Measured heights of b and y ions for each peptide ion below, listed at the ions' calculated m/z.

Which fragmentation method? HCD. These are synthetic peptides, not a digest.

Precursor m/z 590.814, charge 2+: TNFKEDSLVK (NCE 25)
147.113 77 y1
216.098 100 b2
246.181 33 y2
359.265 4 y3
363.166 28 b3
409.735 4 y7^2
411.685 2 b7^2
446.297 39 y4
468.227 4 b8^2
483.269 68 y8^2
491.261 5 b4
540.290 50 y9^2
561.324 17 y5
620.304 10 b5
690.367 54 y6
735.331 26 b6
818.462 45 y7
822.363 6 b7
935.447 27 b8
965.530 54 y8
1034.515 26 b9
1079.573 2 y9

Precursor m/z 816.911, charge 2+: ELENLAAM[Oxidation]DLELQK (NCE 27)
147.113 11 y1
243.134 16 b2
275.171 13 y2
372.177 9 b3
388.255 21 y3
482.244 2 y8^2
486.219 14 b4
517.298 16 y4
517.763 1 y9^2
574.305 2 y10^2
599.304 20 b5
630.382 9 y5
631.326 2 y11^2
670.341 8 b6
695.848 2 y12^2
741.378 3 b7
745.409 14 y6
888.413 4 b8
892.444 26 y7
963.482 73 y8
1003.440 2 b9
1034.519 100 y9
1116.524 3 b10
1147.603 16 y10
1245.567 6 b11
1261.646 19 y11
1358.651 1 b12
1390.688 8 y12

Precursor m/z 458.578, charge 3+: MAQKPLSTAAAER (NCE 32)
175.119 46 y1
203.085 20 b2
331.143 15 b3
375.199 37 y3
446.236 82 y4
458.248 7 y9^2
517.273 63 y5
522.296 14 y10^2
618.321 36 y6
705.353 35 y7
756.407 6 b7
818.437 9 y8
915.489 100 y9
1043.584 6 y10

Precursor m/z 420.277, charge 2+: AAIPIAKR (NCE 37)
143.081 10 b2
175.119 26 y1
244.171 1 y4^2
256.166 1 b3
292.698 31 y5^2
303.214 3 y2
374.251 30 y3
487.335 24 y4
584.388 100 y5
697.472 4 y6

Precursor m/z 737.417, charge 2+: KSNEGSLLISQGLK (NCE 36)
147.113 38 y1
216.134 14 b2
260.197 16 y2
317.218 43 y3
330.177 6 b3
445.277 18 y4
459.220 6 b4
471.766 2 b9^2
515.282 10 b10^2
516.241 2 b5
532.309 100 y5
603.273 6 b6
607.822 4 b12^2
645.393 43 y6
716.357 20 b7
758.477 36 y7
829.441 40 b8
871.561 19 y8
942.525 18 b9
958.593 13 y9
1015.615 41 y10
1029.557 5 b10
1144.657 13 y11
1214.638 7 b12
1258.700 15 y12
1327.722 5 b13
1345.732 24 y13

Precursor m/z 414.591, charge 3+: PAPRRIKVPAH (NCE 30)
156.077 100 y1
169.097 7 b2
227.114 4 y2
289.680 6 b5^2
324.167 7 y3
410.269 6 b7^2
459.803 7 b8^2
508.330 7 b9^2
537.338 7 y9^2
543.848 98 b10^2
572.857 4 y10^2

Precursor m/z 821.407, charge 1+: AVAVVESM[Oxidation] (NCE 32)
166.053 30 y1
171.113 29 b2
242.150 93 b3
253.085 57 y2
341.218 100 b4
382.128 10 y3
440.287 14 b5
481.196 17 y4
569.329 4 b6
580.265 4 y5
656.361 8 b7

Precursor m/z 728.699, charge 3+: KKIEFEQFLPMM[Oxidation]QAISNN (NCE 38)
129.102 100 b2^2
133.061 88 y1
247.104 20 y2
257.197 13 b2
334.136 15 y3
370.281 12 b3
388.221 4 b6^2
452.250 5 b7^2
499.324 10 b4
525.785 7 b8^2
582.327 8 b9^2
630.853 4 b10^2
646.392 15 b5
696.373 12 b11^2
775.435 14 b6
903.493 18 b7
1021.444 4 y9
1050.562 20 b8
1163.646 21 b9

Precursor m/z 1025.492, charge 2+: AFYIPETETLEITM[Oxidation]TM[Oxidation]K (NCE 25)
219.113 16 b2
382.176 100 b3
395.196 2 y3
495.260 18 b4
542.231 3 y4
643.279 9 y5
756.363 5 y6
778.365 49 y13^2
822.403 1 b7
834.907 11 y14^2
885.406 7 y7
998.490 3 y8
1099.537 6 y9
1228.580 3 y10
1329.628 5 y11
1458.670 2 y12
1555.723 85 y13